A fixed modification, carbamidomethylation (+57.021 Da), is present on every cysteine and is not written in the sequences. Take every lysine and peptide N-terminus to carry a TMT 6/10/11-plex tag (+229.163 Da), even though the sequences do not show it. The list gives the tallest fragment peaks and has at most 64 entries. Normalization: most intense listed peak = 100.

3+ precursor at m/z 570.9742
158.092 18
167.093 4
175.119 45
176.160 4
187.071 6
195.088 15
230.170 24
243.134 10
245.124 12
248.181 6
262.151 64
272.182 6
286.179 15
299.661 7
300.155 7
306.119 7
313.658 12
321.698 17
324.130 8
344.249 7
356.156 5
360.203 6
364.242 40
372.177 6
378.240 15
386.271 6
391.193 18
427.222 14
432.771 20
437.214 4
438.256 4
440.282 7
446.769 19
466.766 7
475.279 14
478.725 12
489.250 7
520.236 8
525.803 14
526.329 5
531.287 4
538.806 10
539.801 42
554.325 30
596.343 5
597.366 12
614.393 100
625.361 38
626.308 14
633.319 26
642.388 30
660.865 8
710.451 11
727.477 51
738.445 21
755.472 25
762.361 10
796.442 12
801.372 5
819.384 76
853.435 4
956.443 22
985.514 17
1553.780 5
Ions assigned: 158.092: y1-NH3, 167.093: internal-HG-CO, 175.119: y1, 187.071: internal-GE, 195.088: internal-HG, 230.170: tag ion, 243.134: internal-EL, 245.124: y2-NH3, 262.151: y2, 286.179: b3++, 300.155: internal-GEL, 306.119: internal-HGE-H2O, 321.698: b4++, 324.130: internal-HGE, 372.177: internal-ELE, 378.240: b5++, 386.271: b1, 391.193: y3, 437.214: internal-LHGE, 438.256: b6-NH3++, 440.282: b2-NH3, 446.769: b6++, 466.766: b7-NH3++, 475.279: b7++, 478.725: y8++, 520.236: y4, 531.287: b8-NH3++, 539.801: b8++, 554.325: b3-NH3, 596.343: b9++, 614.393: a4, 625.361: b4-NH3, 633.319: y5, 642.388: b4, 660.865: b10++, 727.477: a5, 738.445: b5-NH3, 755.472: b5, 762.361: y6, 801.372: y7-H2O, 819.384: y7, 956.443: y8
Candidates:
1) RANALHGELEESR - 99%
PTMs: only the fixed ones | Elemental formula: C68[13C]4H120N23[15N]O24 | Theoretical neutral mass: 1709.9012 Da | Order taken from the database: A2-N3

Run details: Protein cleavage by trypsin. Data acquired on Q Exactive HF. Processing: isotope clusters collapsed and converted to charge 1; other peaks left as measured.